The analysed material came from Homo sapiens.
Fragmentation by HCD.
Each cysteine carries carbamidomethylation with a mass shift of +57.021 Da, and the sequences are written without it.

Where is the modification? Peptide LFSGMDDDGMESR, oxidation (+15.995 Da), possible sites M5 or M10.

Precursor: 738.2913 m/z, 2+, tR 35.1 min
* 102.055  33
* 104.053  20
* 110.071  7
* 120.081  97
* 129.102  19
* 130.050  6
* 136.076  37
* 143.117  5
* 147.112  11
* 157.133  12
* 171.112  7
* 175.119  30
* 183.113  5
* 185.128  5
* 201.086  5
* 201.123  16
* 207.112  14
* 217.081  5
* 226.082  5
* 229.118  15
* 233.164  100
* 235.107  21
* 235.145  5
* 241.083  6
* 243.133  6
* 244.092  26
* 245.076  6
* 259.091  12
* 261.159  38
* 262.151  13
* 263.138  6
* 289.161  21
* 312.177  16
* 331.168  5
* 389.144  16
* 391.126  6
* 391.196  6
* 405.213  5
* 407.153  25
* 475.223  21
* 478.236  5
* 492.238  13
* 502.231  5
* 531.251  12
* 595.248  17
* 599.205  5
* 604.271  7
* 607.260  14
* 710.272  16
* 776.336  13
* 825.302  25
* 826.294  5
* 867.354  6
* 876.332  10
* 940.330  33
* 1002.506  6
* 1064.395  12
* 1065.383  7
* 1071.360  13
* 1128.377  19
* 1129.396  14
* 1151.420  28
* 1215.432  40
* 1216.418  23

Judged by y5+ at 595.248, y7+ at 825.302 and y8+ at 940.330, the fit is to M10 and not to M5. M10 is the modified position, so the peptide reads LFSGMDDDGM[Oxidation]ESR.

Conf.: 0.99
Peaks accounted for: 175.119 -> y1+, 262.151 -> y2+, 391.196 -> y3+, 595.248 -> y5+, 710.272 -> y6+, 825.302 -> y7+, 940.330 -> y8+, 1071.360 -> y9+, 1128.377 -> y10+, 1215.432 -> y11+, 261.159 -> b2+, 405.213 -> b4+, 531.251 -> y5-CH4SO+, 876.332 -> y8-CH4SO+, 1064.395 -> y10-CH4SO+, 1151.420 -> y11-CH4SO+, 599.205 -> y11-H2O++, 233.164 -> a2+, 207.112 -> internal FS-CO, 217.081 -> internal ES, 235.107 -> internal FS, 391.126 -> internal SGMD, 102.055 -> Imm-E, 104.053 -> Imm-M, 120.081 -> Imm-F